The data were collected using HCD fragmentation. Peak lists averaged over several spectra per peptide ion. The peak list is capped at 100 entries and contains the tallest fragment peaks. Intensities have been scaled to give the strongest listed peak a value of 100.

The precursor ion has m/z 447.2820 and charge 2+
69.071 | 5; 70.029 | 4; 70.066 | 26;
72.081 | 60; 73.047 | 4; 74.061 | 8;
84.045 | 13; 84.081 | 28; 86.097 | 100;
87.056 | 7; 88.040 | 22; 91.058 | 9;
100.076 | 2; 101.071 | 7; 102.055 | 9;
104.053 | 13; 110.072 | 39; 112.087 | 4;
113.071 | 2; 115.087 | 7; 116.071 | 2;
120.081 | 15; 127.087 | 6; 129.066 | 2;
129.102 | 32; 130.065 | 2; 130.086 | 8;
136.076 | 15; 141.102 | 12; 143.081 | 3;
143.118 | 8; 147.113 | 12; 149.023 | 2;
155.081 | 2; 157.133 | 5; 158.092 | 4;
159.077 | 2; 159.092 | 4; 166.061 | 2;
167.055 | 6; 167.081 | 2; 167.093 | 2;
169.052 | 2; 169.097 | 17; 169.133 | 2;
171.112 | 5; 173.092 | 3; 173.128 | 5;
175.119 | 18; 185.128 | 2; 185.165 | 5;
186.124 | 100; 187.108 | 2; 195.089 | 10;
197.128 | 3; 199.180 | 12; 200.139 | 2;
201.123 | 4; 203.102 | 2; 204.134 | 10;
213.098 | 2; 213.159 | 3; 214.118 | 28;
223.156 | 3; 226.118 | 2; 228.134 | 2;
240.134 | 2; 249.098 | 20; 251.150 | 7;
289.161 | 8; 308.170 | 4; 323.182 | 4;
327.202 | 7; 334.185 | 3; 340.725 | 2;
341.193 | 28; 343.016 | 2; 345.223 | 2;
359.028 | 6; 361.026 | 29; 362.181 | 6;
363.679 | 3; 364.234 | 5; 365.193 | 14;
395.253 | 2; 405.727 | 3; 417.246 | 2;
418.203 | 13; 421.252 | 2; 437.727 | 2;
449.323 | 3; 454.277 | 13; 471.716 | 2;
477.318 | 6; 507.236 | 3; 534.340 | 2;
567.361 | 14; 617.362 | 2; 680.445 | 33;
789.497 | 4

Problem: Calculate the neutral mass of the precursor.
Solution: Evaluating 2 × (m/z − 1.00728) gives 892.549 Da.

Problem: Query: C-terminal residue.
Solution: Lysine, symbol K.

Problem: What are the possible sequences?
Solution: NVLIIHGK 99%

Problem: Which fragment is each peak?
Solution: {"imm L/I": 86.097, "a2": 186.124, "imm V": 72.081, "imm H": 110.072, "y6": 680.445, "y1-H2O": 129.102, "imm K-NH3": 84.081, "b2": 214.118, "y3": 341.193, "y5": 567.361, "y4": 454.277, "y1": 147.113, "y2": 204.134, "HG internal": 195.089, "y1-NH3": 130.086, "a1": 87.056, "b3": 327.202, "IH internal": 251.150, "LIIH internal": 477.318, "VL-CO internal": 185.165, "IIH internal": 364.234, "y3-H2O": 323.182, "IHG internal": 308.170, "VL internal": 213.159, "IH-CO internal": 223.156, "HG-CO internal": 167.093, "IIHG internal": 421.252, "y6^2": 340.725, "y2-NH3": 187.108}

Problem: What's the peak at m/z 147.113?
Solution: The ion observed at m/z 147.113 is y1. It represents the last residue (K), charge 1+.

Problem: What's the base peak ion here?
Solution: The ion observed at m/z 86.097 is imm L/I. It represents the immonium ion of leucine or isoleucine.

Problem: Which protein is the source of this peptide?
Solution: Probable DNA endonuclease SmrA (smrA, P76053), residues 116 to 123.